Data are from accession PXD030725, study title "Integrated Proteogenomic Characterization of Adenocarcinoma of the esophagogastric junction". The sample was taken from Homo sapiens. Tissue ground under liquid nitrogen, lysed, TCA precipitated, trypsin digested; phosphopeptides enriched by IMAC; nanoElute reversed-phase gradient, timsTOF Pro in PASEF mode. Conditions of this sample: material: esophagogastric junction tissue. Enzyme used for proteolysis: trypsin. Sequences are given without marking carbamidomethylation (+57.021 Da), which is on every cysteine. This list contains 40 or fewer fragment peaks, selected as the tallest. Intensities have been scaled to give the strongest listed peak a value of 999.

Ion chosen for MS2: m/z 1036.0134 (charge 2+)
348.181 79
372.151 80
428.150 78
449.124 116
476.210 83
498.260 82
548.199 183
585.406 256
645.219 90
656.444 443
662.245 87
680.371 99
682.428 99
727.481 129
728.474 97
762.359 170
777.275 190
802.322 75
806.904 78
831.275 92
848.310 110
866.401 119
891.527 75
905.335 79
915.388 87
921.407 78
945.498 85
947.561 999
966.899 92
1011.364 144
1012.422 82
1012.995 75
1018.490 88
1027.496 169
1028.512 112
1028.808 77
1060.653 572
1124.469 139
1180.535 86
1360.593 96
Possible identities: {"VDSDMNDAYLGYAAAIILR": "99%"}
Modifications: none
Formula: C91H143N23O30S
Theoretical neutral mass: 2070.0092 Da
Precursor mass error: +1.5 ppm
Intensity explained: 60%
Protein match: Integrin alpha-M (ITGAM, P11215)
Neutral mass: 2070.012 Da
Marked peaks: y5 585.41; y6 +A 656.44; y7 +A 727.48; y9 +GY 947.56; y10 +L 1060.65; b5 548.20; b6 +N 662.25; b7 +D 777.28; b8 +A 848.31; b9 +Y 1011.36; b10 +L 1124.47; b6-NH3 645.22; b8-NH3 831.28; parent-NH3 2+ 1027.50